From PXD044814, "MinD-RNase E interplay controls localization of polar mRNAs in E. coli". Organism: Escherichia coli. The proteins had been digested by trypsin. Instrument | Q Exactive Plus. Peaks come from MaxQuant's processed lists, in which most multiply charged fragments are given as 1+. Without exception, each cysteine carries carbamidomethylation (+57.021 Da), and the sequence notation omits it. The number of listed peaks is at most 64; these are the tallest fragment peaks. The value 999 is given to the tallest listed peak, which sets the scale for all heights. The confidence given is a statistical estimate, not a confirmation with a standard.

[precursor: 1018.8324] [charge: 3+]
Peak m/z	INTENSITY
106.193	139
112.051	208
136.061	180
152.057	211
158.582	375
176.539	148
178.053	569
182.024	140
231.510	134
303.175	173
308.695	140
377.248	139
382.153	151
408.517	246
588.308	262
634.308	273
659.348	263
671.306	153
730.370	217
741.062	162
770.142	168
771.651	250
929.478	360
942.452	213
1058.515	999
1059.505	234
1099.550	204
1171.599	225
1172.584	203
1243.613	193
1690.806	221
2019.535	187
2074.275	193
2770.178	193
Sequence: LAGEQATERAATAGNGNEAAIEAQAAGVEQR
Confidence: tentative
Ions assigned: 303.175 [y2], 588.308 [y5], 659.348 [y6], 730.370 [y7], 929.478 [y9], 942.452 [b20²⁺], 1058.515 [y10], 1171.599 [y11]